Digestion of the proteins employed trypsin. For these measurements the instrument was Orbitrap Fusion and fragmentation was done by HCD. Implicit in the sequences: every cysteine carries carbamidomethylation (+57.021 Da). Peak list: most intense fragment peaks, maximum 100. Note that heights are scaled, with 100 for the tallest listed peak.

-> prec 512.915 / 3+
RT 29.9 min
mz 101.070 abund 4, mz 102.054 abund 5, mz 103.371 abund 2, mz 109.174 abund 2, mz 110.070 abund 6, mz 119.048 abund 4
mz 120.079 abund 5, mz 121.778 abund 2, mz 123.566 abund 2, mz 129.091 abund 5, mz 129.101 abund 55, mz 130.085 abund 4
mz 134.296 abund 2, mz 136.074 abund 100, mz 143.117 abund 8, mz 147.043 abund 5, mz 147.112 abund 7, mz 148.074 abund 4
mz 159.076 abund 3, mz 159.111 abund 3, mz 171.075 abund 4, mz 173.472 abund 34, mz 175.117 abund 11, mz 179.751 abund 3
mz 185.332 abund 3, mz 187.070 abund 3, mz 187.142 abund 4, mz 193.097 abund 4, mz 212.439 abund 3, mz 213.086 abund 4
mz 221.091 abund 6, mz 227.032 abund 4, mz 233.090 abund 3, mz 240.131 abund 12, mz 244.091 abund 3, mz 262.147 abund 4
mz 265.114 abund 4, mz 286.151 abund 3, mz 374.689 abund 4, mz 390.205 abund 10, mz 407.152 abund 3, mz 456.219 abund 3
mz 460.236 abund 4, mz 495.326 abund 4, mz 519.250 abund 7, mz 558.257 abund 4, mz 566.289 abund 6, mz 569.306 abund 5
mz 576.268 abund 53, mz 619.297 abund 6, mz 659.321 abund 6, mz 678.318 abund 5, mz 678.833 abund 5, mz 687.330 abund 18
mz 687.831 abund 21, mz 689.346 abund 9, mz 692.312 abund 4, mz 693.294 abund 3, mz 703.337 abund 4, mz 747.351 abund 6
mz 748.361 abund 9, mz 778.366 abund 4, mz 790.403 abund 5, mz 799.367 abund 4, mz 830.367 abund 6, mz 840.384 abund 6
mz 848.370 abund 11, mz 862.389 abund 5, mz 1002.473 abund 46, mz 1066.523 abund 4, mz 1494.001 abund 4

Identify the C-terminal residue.
Residue: arginine (R).

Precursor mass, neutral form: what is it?
Result 1535.723 Da; calc: (m/z − 1.00728) × 3.

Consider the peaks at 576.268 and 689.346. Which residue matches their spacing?
A difference of 113.078 is observed; it matches leucine or isoleucine (L/I), residue mass 113.084.

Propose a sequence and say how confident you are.
1. YGGEKPDTLGENTR | 99%

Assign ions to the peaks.
immonium E 102.054
immonium Y 136.074
int GE-CO 159.076
y1 175.117
int GE 187.070
a2 193.097
int PD 213.086
b2 221.091
int EN 244.091
y3 390.205
b4 407.152
y4 519.250
y5-H2O 558.257
y5 576.268
y13-H2O 2+ 678.318
y13 2+ 687.330
y13 2+ 13C 687.831
y6 689.346
y7 790.403
b8-H2O 830.367
b8 848.370
y9 1002.473

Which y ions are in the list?
y1, y3, y4, y5, y6, y7, y9 and y13.

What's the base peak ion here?
m/z 136.074 corresponds to immonium Y, i.e. the immonium ion of tyrosine.